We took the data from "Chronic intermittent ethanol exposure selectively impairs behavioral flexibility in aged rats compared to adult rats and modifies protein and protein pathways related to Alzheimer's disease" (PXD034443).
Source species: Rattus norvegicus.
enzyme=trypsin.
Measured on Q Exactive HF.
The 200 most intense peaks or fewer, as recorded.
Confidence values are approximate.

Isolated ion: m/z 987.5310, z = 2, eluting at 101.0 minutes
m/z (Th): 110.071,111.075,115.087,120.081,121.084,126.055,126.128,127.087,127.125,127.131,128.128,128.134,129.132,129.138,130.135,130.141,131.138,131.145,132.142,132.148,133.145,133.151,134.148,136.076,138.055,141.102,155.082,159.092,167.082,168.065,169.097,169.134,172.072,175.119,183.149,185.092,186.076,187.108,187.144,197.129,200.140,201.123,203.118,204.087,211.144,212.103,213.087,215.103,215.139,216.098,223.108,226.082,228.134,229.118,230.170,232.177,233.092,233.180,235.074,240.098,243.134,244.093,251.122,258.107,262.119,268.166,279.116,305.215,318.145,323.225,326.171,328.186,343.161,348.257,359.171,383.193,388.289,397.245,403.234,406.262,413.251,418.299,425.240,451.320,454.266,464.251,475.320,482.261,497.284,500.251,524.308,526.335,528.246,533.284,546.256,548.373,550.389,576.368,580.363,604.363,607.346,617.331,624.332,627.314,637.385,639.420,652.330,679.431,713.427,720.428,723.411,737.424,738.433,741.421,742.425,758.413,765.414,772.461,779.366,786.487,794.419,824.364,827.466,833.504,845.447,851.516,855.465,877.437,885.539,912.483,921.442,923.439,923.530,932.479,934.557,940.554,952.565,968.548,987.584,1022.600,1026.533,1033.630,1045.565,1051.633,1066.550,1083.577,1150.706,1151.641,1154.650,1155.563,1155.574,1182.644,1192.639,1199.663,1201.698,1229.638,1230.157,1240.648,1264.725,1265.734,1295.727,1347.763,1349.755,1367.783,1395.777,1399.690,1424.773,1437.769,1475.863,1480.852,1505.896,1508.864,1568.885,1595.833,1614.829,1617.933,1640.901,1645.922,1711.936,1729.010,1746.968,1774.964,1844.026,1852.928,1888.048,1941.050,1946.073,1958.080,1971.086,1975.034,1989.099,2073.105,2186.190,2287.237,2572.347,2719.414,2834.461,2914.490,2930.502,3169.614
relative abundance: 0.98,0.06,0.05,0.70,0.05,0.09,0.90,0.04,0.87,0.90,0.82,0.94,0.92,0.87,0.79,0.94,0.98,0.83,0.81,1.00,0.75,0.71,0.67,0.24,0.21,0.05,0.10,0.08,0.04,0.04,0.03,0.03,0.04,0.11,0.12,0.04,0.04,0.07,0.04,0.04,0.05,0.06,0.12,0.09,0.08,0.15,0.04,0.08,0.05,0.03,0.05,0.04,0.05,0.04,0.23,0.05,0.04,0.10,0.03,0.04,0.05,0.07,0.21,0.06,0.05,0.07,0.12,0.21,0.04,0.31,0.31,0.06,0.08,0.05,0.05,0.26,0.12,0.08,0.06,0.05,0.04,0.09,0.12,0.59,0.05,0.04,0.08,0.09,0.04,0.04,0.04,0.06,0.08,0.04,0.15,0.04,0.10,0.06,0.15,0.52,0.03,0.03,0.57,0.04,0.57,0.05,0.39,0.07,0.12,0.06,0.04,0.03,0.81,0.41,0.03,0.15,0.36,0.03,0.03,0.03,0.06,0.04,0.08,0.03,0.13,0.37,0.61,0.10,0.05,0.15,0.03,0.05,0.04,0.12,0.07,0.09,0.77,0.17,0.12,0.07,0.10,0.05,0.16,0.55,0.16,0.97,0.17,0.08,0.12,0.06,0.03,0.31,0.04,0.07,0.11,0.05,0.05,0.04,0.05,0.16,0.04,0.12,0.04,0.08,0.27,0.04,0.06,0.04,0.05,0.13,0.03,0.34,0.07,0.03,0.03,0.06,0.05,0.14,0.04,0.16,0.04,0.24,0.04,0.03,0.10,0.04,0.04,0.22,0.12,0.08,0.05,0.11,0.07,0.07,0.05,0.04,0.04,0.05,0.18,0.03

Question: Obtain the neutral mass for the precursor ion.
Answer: 1973.047 Da. Working: subtract the proton mass 1.00728 from the m/z, then multiply by 2.

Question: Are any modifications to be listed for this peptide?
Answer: Yes (a TMTpro tag on K15).

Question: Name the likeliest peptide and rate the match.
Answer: FMYGPLDVVTLTGEK[TMTpro] [very high]

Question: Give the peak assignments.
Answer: 451.320 [y1], 580.363 [y2], 637.385 [y3], 738.433 [y4], 851.516 [y5], 952.565 [y6], 1051.633 [y7], 1150.706 [y8], 1265.734 [y9], 1475.863 [y11], 279.116 [b2], 824.364 [b7], 923.439 [b8], 720.428 [y4-H2O], 833.504 [y5-H2O], 934.557 [y6-H2O], 1033.630 [y7-H2O], 251.122 [a2], 268.166 [int(GPL)], 318.145 [int(YGP)], 326.171 [int(PLD)], 328.186 [int(LDV)], 383.193 [int(GPLD)], 425.240 [int(PLDV)], 524.308 [int(PLDVV)], 120.081 [imm F], 136.076 [imm Y], 305.215 [tag ion], 126.128 [reporter ion], 127.125 [reporter ion], 127.131 [reporter ion], 128.128 [reporter ion], 128.134 [reporter ion], 129.132 [reporter ion], 129.138 [reporter ion], 130.135 [reporter ion], 130.141 [reporter ion], 131.138 [reporter ion], 131.145 [reporter ion], 132.142 [reporter ion], 132.148 [reporter ion], 133.145 [reporter ion], 133.151 [reporter ion], 134.148 [reporter ion], 121.084 [imm F 13C]